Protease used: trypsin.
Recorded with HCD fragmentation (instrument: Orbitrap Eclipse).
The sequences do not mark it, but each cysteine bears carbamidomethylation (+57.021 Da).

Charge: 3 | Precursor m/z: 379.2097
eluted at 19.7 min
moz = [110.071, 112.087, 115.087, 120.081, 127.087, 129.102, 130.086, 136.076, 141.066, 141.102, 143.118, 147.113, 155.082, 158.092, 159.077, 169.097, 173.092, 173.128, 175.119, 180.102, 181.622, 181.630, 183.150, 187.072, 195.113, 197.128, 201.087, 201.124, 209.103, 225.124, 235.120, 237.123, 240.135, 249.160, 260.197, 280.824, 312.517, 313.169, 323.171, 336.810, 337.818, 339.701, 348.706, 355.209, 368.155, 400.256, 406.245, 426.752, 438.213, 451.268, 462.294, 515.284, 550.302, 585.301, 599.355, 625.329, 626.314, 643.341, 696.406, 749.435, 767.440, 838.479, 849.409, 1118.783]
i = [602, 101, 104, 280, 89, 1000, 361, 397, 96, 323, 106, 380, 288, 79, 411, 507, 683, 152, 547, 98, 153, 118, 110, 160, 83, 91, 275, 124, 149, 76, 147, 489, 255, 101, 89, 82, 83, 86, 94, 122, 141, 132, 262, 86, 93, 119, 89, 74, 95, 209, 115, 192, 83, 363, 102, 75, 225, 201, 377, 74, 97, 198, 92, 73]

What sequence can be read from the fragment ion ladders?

The neutral mass is 1134.607 Da for the 3+ precursor at m/z 379.2097.

y ions: C-terminus first, starting mass water plus a proton (19.018):
y1 147.113: +128.095 = K
y2 260.197: +113.084 = L/I
y4 462.294: +202.097 = maybe A + M, or T + T; order not shown
y5 599.355: +137.061 = H
y6 696.406: +97.051 = P
y7 767.440: +71.034 = A
y8 838.479: +71.039 = A
Subtracting the last y ion from MH+: 297.14 = an unresolved gap

These steps get as far as [297.14]AAPH[202.097]LK, leaving the gaps open. L is written for L/I.

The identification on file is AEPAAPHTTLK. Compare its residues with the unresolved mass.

297.14 Da is AEP, whose residues add up to 297.132.
202.097 Da is TT, whose residues add up to 202.095.
The whole peptide comes to 1134.603 Da, against 1134.607 measured.

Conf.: 0.99
Assigned peaks: imm H 110.071, y1-H2O 129.102, y1-NH3 130.086, y1 147.113, a2 173.092, b2 201.087, int(PAA) 240.135, y2 260.197, y9^3 312.517, y6-H2O^2 339.701, y6^2 348.706, y4 462.294, int(PHTTL) 550.302, y5 599.355, y6 696.406, y7-H2O 749.435, y7 767.440, y8 838.479